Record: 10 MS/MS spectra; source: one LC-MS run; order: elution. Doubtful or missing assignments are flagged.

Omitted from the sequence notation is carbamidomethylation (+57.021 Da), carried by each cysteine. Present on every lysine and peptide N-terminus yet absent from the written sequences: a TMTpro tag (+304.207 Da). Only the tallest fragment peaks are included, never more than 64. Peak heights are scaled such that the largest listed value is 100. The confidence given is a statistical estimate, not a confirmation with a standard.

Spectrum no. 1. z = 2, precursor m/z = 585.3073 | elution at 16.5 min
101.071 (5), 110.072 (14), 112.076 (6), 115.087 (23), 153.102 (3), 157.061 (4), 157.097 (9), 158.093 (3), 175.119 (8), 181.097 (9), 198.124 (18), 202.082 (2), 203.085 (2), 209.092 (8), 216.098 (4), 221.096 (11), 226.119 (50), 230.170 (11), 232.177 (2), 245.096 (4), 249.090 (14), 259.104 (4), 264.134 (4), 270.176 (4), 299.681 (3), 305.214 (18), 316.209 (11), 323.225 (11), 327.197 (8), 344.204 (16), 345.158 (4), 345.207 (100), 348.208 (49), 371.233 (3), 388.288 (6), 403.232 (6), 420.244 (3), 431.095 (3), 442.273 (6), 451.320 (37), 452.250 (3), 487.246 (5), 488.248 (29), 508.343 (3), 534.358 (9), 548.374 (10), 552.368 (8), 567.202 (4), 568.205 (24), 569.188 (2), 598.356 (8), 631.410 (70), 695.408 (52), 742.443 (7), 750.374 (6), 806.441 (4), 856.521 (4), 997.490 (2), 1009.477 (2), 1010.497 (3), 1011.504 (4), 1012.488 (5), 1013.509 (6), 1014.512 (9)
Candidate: no confident match
Precursor neutral mass: 1168.600 Da

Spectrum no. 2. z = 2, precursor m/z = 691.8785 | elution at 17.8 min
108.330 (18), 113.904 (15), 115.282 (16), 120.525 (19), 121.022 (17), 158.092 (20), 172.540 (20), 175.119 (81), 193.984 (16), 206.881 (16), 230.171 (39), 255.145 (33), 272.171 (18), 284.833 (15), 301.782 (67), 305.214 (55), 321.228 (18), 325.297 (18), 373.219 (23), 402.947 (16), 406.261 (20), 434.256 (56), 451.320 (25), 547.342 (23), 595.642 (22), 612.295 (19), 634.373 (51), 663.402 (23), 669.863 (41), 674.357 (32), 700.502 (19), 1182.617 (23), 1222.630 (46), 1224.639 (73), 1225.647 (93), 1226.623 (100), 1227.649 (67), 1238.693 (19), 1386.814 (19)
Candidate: unidentified
Precursor neutral mass: 1381.742 Da

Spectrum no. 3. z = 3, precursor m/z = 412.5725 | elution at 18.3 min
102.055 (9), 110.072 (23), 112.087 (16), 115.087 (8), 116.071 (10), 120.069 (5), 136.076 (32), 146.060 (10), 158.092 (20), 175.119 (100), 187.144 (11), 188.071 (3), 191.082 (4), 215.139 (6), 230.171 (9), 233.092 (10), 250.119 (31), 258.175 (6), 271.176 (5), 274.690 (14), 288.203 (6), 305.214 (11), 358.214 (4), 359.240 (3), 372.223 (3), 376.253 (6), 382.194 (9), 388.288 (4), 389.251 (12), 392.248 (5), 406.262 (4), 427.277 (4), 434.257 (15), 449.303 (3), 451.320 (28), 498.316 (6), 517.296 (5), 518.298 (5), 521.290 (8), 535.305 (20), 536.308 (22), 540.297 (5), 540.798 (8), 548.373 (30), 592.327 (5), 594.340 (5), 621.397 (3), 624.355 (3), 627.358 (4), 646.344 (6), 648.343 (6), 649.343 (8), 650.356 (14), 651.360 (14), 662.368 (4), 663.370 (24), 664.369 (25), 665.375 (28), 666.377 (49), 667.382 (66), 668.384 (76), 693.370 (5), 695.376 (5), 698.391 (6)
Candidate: SEAEAIRR - 75% or other - 25%
Precursor neutral mass: 1234.696 Da
Peak identities: 102.055 is immonium E | 112.087 is immonium R-NH3 | 158.092 is y1-NH3 | 175.119 is y1 | 258.175 is y4^2 | 305.214 is tag ion | 358.214 is y6^2 | 392.248 is b1 | 427.277 is y3-NH3 | 498.316 is y4-NH3 | 521.290 is b2 | 592.327 is b3 | 627.358 is y5-NH3 | 698.391 is y6-NH3

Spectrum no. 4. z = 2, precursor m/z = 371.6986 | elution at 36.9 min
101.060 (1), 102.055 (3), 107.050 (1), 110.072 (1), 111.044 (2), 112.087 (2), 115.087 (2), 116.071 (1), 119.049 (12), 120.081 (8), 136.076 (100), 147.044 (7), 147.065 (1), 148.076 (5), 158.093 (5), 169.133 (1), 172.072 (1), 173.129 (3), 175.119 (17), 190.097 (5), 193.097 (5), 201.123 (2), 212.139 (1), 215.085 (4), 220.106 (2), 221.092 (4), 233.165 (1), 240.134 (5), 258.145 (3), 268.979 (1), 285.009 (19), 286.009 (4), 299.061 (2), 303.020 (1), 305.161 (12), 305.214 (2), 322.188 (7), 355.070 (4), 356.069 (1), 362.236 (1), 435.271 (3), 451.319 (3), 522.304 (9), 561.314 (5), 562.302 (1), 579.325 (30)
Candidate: unidentified
Precursor neutral mass: 741.383 Da

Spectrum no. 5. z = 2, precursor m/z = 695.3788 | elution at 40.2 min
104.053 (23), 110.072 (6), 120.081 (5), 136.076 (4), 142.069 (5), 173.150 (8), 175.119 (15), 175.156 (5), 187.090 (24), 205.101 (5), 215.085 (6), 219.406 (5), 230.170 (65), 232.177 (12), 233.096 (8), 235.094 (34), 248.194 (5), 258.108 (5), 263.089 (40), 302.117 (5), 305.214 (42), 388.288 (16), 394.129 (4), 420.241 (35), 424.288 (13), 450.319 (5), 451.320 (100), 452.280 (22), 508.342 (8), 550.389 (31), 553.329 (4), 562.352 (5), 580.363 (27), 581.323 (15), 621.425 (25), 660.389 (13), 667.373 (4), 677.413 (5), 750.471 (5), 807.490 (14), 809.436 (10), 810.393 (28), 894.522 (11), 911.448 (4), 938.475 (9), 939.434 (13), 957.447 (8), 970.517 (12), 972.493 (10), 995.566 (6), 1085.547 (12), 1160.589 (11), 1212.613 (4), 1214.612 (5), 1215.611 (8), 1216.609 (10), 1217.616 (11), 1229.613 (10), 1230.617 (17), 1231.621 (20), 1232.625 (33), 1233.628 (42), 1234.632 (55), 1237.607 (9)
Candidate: no confident match
Precursor neutral mass: 1388.743 Da

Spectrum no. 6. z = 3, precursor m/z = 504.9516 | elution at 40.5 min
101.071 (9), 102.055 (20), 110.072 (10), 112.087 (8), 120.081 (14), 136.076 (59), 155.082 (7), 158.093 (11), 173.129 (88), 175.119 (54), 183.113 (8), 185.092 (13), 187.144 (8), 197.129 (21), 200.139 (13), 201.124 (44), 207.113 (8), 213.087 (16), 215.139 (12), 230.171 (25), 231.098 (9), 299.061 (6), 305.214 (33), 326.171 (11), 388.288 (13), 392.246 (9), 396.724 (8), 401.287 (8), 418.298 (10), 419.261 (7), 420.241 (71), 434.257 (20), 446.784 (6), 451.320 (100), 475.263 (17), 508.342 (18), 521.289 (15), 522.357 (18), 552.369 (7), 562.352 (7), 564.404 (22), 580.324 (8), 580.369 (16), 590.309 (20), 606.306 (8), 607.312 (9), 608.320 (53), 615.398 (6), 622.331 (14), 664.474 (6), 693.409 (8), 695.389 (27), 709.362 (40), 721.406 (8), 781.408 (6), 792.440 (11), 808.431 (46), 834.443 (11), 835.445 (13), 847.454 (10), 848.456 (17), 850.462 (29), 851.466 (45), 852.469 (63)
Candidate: ESSIPDEK - 95%
Modified residues: only the fixed ones
Molecular formula: C53[13C]14H111N11[15N]4O23
Precursor neutral mass: 1511.833 Da
Peak identities: 102.055 is immonium E | 305.214 is tag ion | 326.171 is internal IPD | 396.724 is y4^2 | 434.257 is b1 | 451.320 is y1 | 521.289 is b2 | 562.352 is y2-H2O | 580.324 is a3 | 590.309 is b3-H2O | 608.320 is b3 | 693.409 is a4 | 695.389 is y3 | 721.406 is b4 | 792.440 is y4

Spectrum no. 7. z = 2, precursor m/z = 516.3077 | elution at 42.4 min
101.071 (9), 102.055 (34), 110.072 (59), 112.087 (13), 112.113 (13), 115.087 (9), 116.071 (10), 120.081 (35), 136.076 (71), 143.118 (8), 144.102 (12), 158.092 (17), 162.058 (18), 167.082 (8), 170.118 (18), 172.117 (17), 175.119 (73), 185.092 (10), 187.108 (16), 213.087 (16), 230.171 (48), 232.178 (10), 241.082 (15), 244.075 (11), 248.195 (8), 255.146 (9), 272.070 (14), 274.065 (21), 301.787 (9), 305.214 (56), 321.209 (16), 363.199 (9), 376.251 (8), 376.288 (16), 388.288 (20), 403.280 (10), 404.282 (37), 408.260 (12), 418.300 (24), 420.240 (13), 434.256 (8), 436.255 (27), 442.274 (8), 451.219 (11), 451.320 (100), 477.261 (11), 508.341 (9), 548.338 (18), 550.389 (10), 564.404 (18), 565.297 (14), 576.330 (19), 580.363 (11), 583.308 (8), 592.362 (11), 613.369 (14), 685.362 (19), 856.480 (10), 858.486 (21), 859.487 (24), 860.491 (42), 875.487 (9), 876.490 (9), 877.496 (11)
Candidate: not identified
Precursor neutral mass: 1030.601 Da

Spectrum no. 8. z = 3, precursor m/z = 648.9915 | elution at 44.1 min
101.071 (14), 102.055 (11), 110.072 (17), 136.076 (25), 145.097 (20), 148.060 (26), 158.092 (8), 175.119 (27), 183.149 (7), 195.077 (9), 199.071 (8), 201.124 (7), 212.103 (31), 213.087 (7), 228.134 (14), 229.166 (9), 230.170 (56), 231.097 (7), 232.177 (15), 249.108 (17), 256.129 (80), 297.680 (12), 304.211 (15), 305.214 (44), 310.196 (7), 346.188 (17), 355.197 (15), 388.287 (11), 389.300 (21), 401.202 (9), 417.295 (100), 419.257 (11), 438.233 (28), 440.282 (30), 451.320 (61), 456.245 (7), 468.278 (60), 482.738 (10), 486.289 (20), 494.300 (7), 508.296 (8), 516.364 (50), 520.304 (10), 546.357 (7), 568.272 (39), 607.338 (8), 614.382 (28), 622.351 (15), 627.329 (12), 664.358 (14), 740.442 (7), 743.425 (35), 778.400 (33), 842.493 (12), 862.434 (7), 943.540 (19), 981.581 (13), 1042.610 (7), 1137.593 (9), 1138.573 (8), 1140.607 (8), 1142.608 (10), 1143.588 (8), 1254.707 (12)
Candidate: NTSGNPLQNHSLETE - 85% or other - 15%
Modified residues: only the fixed ones
Molecular formula: C74[13C]7H130N22[15N]2O31
Precursor neutral mass: 1943.953 Da
Peak identities: 101.071 is immonium Q | 102.055 is immonium E | 110.072 is immonium H | 148.060 is y1 | 231.097 is y2-H2O | 249.108 is y2 | 305.214 is tag ion | 419.257 is b1 | 520.304 is b2 | 607.338 is b3 | 664.358 is b4 | 778.400 is b5

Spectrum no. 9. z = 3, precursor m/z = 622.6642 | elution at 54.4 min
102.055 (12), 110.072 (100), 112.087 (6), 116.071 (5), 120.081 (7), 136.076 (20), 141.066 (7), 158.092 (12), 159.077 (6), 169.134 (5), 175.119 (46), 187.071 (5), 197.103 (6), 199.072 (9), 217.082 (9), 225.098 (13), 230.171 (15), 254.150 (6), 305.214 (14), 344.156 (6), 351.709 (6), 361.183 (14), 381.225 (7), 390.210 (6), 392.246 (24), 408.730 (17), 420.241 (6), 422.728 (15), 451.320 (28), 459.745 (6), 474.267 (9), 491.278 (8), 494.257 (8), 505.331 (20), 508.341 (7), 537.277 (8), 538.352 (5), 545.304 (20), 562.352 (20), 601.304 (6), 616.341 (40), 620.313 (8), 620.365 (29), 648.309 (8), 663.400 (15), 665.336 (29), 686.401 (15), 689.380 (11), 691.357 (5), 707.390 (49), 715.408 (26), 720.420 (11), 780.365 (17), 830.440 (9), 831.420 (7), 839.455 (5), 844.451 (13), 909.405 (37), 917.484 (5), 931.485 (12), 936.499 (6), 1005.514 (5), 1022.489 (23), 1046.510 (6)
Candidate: unknown
Precursor neutral mass: 1864.971 Da
Some peaks fit a peptide that may have been co-isolated: SLDSHIEDQFASGR (3+), giving 175.119 is y1 | 390.210 is y4 | 505.331 is b2 | 537.277 is y5 | 665.336 is y6 | 707.390 is b4 | 780.365 is y7 | 844.451 is b5 | 909.405 is y8 | 1022.489 is y9

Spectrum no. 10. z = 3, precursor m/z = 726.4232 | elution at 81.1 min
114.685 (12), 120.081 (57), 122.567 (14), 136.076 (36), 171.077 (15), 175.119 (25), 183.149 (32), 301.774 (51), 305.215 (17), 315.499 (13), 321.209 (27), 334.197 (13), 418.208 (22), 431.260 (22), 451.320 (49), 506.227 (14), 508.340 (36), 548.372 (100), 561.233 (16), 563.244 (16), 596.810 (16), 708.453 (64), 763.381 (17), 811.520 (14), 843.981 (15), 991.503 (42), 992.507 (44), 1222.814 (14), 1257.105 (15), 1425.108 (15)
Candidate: no confident match
Precursor neutral mass: 2176.248 Da

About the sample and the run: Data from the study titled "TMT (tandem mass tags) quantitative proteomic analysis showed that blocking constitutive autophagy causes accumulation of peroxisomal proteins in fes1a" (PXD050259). The sample comes from Arabidopsis thaliana. Nine-day-old seedlings were lysed in SDT buffer, digested with trypsin by FASP, and 100 µg peptides per sample were TMT-labelled. The pooled peptides were fractionated and analysed by LC-MS/MS on a Q Exactive HF. Experimental condition: material: seedlings; medium: MS solid medium. Peptides were generated by digestion with trypsin. MS instrument: Q Exactive HF | fragmentation: HCD.